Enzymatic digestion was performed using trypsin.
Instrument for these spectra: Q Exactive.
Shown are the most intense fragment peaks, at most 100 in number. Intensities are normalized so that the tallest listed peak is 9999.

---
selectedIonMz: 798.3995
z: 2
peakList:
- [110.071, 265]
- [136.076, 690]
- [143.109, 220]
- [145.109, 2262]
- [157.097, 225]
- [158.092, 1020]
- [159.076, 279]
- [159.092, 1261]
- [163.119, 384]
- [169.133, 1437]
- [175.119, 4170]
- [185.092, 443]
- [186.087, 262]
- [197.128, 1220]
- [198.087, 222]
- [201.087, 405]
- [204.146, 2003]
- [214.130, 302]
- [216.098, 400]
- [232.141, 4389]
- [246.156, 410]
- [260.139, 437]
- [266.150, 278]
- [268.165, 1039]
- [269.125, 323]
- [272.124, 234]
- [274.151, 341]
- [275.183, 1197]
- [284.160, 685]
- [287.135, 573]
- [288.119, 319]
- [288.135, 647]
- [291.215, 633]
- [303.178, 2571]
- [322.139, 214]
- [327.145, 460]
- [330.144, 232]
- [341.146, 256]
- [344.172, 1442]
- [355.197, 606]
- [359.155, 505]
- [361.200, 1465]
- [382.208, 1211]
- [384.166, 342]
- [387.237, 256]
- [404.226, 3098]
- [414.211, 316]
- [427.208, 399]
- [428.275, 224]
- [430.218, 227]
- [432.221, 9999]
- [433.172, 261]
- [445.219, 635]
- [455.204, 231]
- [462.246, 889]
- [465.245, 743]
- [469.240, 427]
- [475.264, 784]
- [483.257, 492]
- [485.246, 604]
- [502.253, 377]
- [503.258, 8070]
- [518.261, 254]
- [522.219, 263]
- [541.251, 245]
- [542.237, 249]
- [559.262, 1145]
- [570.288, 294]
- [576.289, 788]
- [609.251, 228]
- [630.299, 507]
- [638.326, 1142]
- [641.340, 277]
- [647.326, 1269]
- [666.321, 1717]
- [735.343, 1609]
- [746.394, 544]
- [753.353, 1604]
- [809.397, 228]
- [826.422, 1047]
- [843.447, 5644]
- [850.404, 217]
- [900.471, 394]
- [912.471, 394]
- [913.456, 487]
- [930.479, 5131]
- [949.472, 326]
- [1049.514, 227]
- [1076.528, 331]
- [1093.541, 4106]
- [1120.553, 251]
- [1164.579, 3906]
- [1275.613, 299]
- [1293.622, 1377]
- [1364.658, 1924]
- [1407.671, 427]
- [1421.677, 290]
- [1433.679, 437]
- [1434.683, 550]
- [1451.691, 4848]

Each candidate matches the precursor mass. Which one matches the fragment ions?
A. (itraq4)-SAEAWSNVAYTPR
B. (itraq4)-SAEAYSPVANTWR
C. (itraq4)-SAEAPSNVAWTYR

B ((itraq4)-SAEAYSPVANTWR).

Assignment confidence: confident, 99%
Interpreted peaks: 136.08: immonium Y, 145.11: intact tag, 157.10: int. SP-CO, 158.09: y1-NH3, 159.09: immonium W, 169.13: int. PV-CO, 175.12: y1, 185.09: int. SP, 186.09: int. AN, 197.13: int. PV, 198.09: int. NT-H2O, 201.09: int. AE, 204.15: a1, 216.10: int. NT, 232.14: b1, 260.14: int. TW-CO, 266.15: int. SPV-H2O, 268.17: int. PVA, 269.13: int. ANT-H2O, 272.12: int. AEA, 275.18: a2, 284.16: int. SPV, 287.14: int. ANT, 288.14: int. TW, 303.18: b2, 322.14: int. AYS, 344.17: y2-NH3, 355.20: int. SPVA, 361.20: y2, 382.21: int. PVAN, 404.23: a3, 414.21: b3-H2O, 432.22: b3, 445.22: y3-NH3, 462.25: y3, 475.26: a4, 483.26: int. PVANT, 485.25: b4-H2O, 503.26: b4, 559.26: y4-NH3, 576.29: y4, 630.30: y5-NH3, 638.33: a5, 647.33: y5, 666.32: b5, 735.34: b6-H2O, 746.39: y6, 753.35: b6, 826.42: y7-NH3, 843.45: y7, 850.40: b7, 912.47: y8-H2O, 913.46: y8-NH3, 930.48: y8, 949.47: b8, 1093.54: y9, 1164.58: y10, 1275.61: y11-H2O, 1293.62: y11, 1364.66: y12, 1421.68: b12